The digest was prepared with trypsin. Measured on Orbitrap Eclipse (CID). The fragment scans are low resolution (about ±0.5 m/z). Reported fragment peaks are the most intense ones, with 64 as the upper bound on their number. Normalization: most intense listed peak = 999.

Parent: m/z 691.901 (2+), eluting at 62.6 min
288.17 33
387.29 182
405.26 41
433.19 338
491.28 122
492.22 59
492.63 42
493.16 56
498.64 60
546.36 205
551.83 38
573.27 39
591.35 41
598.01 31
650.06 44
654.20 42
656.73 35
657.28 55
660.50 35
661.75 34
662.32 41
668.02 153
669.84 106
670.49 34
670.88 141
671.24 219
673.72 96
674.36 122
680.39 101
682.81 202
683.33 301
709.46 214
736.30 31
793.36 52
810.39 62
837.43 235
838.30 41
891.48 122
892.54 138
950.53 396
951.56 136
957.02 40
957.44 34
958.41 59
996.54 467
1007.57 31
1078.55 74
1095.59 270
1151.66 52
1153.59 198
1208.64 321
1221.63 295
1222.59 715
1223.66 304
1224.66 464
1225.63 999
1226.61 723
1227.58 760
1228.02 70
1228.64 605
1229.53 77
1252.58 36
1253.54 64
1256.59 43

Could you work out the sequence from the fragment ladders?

The precursor sits at m/z 691.901 with charge 2+, so the neutral mass is 1381.787 Da.

y series read C-terminus first; origin at water plus a proton (19.018):
y2 288.17: +269.15 = possibly L/I + R
y3 387.29: +99.12 = V
y? 573.27: +185.98 = possibly W, or A + D, or E + G, or S + V
y? 674.36: +101.09 = T
y? 837.43: +163.07 = Y
y? 950.53: +113.10 = L/I
Remaining mass between the last y ion and MH+: 432.26 = Q with the terminal +304.21

b-ion series, N-terminus onward, starting at 1.007 (a proton):
b1 433.19: +432.18 = Q with the terminal +304.21
b2 546.36: +113.17 = L/I
b3 709.46: +163.10 = Y
b4 810.39: +100.93 = T
b? 996.54: +186.15 = possibly W, or A + D, or E + G, or S + V
b? 1095.59: +99.05 = V
b? 1208.64: +113.05 = L/I
From the last b ion up to MH+ less water: 156.14 = R

The steps fix (+304.21)-QLYT{186.15}VLR, where a mass stands for residues that they leave open. Read L as L or I.

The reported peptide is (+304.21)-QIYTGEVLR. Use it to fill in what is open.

The gap of 186.15 is GE, calculated 186.064.
Peptide mass: 1381.789 Da (calculated).

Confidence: 99%
Identified fragments:
ion	m/z
y2 +LR	288.17
y3 +V	387.29
y5 +GE	573.27
y6 +T	674.36
y7 +Y	837.43
y8 +I	950.53
b1 +(+304.21)-Q	433.19
b2 +I	546.36
b3 +Y	709.46
b4 +T	810.39
b6 +GE	996.54
b7 +V	1095.59
b8 +L	1208.64
y6-NH3	657.28
b4-NH3	793.36
b7-NH3	1078.55
a1	405.26
precursor-H2O^2	683.33
y7+i	838.30
y8+i	951.56